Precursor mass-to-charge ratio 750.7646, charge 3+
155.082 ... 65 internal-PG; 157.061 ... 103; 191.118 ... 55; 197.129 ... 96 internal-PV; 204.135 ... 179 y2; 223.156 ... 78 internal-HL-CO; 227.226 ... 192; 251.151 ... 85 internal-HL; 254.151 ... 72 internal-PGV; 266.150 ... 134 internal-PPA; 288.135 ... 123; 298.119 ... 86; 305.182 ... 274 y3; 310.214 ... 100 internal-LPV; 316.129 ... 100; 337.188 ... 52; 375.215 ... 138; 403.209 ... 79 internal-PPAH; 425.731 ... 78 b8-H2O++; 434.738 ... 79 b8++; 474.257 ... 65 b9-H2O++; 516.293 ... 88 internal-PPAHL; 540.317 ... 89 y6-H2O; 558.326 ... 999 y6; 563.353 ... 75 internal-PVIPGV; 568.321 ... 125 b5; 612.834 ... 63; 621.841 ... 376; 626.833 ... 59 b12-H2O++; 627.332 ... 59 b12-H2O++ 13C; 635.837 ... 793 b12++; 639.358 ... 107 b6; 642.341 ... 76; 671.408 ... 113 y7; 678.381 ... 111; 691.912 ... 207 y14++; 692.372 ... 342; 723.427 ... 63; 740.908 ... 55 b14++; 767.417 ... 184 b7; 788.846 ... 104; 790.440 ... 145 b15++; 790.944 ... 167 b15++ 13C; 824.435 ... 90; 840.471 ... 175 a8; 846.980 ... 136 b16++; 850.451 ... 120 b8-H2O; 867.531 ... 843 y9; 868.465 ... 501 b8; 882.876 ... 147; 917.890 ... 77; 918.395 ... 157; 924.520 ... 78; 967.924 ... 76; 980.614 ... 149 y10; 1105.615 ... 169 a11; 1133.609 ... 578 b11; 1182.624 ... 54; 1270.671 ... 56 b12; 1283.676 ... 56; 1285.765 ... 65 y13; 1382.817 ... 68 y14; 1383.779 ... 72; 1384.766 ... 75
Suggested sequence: RNSPIAQTPPAHLPVIPGVTGK - 99%
Formula: C101H168N30O28
Calculated mass: 2249.2644 Da
Explained intensity: 72%
Bonds covered: 13 of 21
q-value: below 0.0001
From protein: Eukaryotic translation initiation factor 4E-binding protein 2 (eif4ebp2, Q6NYL2)
Location: 59-80
Protein's organism: Danio rerio

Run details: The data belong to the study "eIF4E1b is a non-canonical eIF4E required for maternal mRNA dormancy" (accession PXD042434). The sample comes from Danio rerio. Digestion of the proteins employed trypsin. Fragmentation technique: HCD.